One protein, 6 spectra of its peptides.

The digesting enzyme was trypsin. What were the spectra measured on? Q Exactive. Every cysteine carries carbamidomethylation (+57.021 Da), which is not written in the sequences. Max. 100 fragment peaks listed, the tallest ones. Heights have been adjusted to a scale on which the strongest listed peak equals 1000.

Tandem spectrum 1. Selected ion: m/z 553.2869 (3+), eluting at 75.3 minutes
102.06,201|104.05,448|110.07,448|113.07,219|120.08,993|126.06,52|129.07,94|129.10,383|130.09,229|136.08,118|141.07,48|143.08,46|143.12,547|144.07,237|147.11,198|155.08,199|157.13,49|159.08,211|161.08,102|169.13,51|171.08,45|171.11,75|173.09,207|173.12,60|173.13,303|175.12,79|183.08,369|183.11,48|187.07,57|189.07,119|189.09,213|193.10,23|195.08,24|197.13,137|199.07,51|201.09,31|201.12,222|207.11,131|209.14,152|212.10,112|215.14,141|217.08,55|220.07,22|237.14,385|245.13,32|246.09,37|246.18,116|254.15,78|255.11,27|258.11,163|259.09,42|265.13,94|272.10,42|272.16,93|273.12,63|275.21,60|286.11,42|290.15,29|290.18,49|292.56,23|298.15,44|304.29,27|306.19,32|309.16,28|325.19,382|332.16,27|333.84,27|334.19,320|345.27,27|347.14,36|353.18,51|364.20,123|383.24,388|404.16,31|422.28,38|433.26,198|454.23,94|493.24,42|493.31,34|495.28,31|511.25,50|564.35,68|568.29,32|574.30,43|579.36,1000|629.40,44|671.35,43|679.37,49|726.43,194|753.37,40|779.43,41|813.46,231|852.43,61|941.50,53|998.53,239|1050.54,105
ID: EAGITGMGGASFPVHVK
Match probability: 0.99
Labelled peaks:
a1 102.06
immonium M 104.05
immonium H 110.07
immonium F 120.08
int AG 129.07
y1-H2O 129.10
y1-NH3 130.09
int TG-H2O 141.07
int GI-CO 143.12
y1 147.11
int TG 159.08
int GM-CO 161.08
int PV-CO 169.13
int GI 171.11
a2 173.09
b2-H2O 183.08
int GM 189.07
int PV 197.13
b2 201.09
int VH-CO 209.14
int IT 215.14
int VH 237.14
int FP 245.13
int GMG 246.09
y2 246.18
int GIT-H2O 254.15
b3 258.11
int GIT 272.16
int GGAS 273.12
y5++ 290.18
int SFP 332.16
int PVH 334.19
b4-H2O 353.18
y3 383.24
int PVHV 433.26
b5-H2O 454.23
b6-H2O 511.25
y5 579.36
y6 726.43
y7 813.46
y10 998.53

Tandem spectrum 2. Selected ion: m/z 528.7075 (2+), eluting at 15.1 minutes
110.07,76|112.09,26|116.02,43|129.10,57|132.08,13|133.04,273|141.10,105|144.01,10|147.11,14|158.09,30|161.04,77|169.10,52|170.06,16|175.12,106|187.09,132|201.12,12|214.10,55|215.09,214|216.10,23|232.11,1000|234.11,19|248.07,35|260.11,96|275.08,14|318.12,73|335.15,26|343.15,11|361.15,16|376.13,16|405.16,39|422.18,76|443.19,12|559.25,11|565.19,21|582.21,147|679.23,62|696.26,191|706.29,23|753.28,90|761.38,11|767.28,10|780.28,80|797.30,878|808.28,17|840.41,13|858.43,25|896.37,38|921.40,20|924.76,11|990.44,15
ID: CVTNCSCR
Match probability: 0.99
Labelled peaks:
immonium R-NH3 112.09
a1 133.04
y1-NH3 158.09
y1 175.12
int VT 201.12
int TN 216.10
a2 232.11
int CS 248.07
b2 260.11
int NC 275.08
y2-NH3 318.12
y2 335.15
b3-H2O 343.15
b3 361.15
int TNC 376.13
y3-NH3 405.16
y3 422.18
y4-NH3 565.19
y4 582.21
y5-NH3 679.23
y5 696.26
y6-NH3 780.28
y6 797.30
y7 896.37

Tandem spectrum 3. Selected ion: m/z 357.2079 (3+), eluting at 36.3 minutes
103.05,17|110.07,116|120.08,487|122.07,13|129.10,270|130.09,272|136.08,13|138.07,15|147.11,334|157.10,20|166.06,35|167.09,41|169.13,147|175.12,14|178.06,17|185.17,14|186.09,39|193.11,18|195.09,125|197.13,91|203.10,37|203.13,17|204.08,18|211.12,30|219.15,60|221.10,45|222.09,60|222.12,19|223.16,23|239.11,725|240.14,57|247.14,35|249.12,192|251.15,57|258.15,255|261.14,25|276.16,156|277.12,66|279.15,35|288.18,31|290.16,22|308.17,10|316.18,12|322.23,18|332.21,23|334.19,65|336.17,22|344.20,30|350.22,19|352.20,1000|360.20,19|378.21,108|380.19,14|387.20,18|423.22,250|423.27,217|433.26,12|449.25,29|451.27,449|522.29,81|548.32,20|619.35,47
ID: THLVPVFEK
Match probability: 0.99
Labelled peaks:
immonium H 110.07
immonium F 120.08
y1-H2O 129.10
y1-NH3 130.09
y1 147.11
int VP-CO 169.13
int VP 197.13
a2 211.12
int VF-CO 219.15
b2-H2O 221.10
int HL-CO 223.16
b2 239.11
int VF 247.14
int FE-CO 249.12
int HL 251.15
y2-H2O 258.15
y2 276.16
int FE 277.12
b3-H2O 334.19
int PVF 344.20
int HLV 350.22
b3 352.20
y3 423.22
a4 423.27
b4-H2O 433.26
b4 451.27
y4 522.29
b5 548.32
y5 619.35

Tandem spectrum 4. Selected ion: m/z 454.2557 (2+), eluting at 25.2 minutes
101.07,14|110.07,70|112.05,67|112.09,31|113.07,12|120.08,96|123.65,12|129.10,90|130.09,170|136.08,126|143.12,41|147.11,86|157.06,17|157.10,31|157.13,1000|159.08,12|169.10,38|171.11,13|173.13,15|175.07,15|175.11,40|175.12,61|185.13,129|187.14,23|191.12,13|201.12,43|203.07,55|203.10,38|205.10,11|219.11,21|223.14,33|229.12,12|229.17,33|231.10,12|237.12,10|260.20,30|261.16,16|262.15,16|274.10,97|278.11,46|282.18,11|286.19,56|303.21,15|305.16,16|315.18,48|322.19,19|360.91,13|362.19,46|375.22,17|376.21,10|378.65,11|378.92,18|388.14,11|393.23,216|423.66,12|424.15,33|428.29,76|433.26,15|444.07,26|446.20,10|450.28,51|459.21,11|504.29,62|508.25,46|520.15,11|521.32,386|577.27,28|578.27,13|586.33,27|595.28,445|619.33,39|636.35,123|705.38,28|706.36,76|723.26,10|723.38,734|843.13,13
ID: AISDAFRK
Match probability: 0.99
Labelled peaks:
immonium R-NH3 112.09
immonium F 120.08
y1-H2O 129.10
y1-NH3 130.09
y1 147.11
a2 157.13
int IS-CO 173.13
int SD-CO 175.07
b2 185.13
int AF-CO 191.12
int IS 201.12
int SD 203.07
int AF 219.11
y4++ 261.16
int SDA 274.10
y2-NH3 286.19
y2 303.21
y6++ 362.19
int AFR 375.22
y3-NH3 433.26
y3 450.28
y4-NH3 504.29
y4 521.32
y5-NH3 619.33
y5 636.35
y6-NH3 706.36
y6 723.38

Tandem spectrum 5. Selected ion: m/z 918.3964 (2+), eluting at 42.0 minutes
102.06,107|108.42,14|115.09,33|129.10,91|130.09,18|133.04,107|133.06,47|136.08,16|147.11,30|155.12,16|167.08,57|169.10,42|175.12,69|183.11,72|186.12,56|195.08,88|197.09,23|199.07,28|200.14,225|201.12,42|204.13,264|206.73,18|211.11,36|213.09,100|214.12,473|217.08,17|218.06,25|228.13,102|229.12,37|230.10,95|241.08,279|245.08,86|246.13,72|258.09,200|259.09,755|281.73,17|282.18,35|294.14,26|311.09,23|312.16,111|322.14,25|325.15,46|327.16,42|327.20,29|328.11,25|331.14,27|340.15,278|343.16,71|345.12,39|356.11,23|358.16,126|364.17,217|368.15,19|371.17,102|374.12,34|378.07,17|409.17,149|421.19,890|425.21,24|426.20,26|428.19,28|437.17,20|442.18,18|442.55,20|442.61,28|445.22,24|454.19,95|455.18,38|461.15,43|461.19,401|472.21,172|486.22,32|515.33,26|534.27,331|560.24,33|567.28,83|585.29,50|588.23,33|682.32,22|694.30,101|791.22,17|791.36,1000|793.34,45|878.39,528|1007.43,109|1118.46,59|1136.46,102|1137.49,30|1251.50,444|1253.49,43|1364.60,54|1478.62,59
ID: EEVNIDEESPCIGCGK
Match probability: 0.99
Labelled peaks:
a1 102.06
y1-H2O 129.10
y1-NH3 130.09
immonium C(cam) 133.04
y1 147.11
y2-H2O 186.12
int ES-H2O 199.07
int NI-CO 200.14
int EV-CO 201.12
y2 204.13
int EV-H2O 211.11
int VN 214.12
int ES 217.08
int GC 218.06
int NI 228.13
int EV 229.12
int PC-CO 230.10
b2-H2O 241.08
int DE 245.08
int PC 258.09
b2 259.09
int EVN-H2O 325.15
int VNI 327.20
int CIG 331.14
b3-H2O 340.15
int EVN 343.16
int SPC 345.12
int DEE-H2O 356.11
b3 358.16
y3 364.17
int PCI 371.17
int DEE 374.12
y4 421.19
b4-H2O 454.19
b4-NH3 455.18
b4 472.21
y5 534.27
y10-NH3++ 560.24
b5-H2O 567.28
b5 585.29
int PCIGC 588.23
y6 694.30
y7 791.36
y8 878.39
y9 1007.43
y10-H2O 1118.46
y10 1136.46
y11 1251.50
y12 1364.60
y13 1478.62

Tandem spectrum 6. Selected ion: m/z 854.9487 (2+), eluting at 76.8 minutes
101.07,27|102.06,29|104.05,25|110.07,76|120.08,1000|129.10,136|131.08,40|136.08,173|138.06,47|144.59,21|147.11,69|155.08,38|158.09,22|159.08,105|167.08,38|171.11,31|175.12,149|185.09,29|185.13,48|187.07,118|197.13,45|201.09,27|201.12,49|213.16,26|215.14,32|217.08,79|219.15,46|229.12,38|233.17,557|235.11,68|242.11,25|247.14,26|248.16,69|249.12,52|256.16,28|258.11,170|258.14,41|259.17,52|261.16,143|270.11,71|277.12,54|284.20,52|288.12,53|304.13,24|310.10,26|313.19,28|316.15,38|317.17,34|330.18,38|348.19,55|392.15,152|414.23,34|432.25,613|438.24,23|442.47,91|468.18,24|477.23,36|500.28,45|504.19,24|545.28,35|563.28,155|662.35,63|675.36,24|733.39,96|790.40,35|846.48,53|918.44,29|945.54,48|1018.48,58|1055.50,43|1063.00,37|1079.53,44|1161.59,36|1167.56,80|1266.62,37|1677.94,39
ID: FISAESEVLAVMPSTK
Match probability: 0.99
Labelled peaks:
immonium E 102.06
immonium M 104.05
immonium F 120.08
y1-H2O 129.10
int SA-CO 131.08
y1 147.11
int SA 159.08
int PS-H2O 167.08
int AV 171.11
int PS 185.09
int LA 185.13
int AE 201.09
int IS 201.12
int VL 213.16
int ES 217.08
int EV 229.12
a2 233.17
y2 248.16
b2 261.16
int SAE-H2O 270.11
int VLA 284.20
int SAE 288.12
int SEV 316.15
b3-H2O 330.18
b3 348.19
y4-H2O 414.23
y4 432.25
y5-H2O 545.28
y5 563.28
y6 662.35
y7 733.39
y8 846.48
y9 945.54

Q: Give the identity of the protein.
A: Ion-translocating oxidoreductase complex subunit C (rnfC, A0AA87NSQ2, Treponema medium).

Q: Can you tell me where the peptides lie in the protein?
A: FISAESEVLAVMPSTK (17-32), EAGITGMGGASFPVHVK (129-145), THLVPVFEK (207-215), AISDAFRK (279-286), EEVNIDEESPCIGCGK (364-379), CVTNCSCR (380-387).

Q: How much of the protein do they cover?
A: Together they cover 74 out of 458 residues (16%).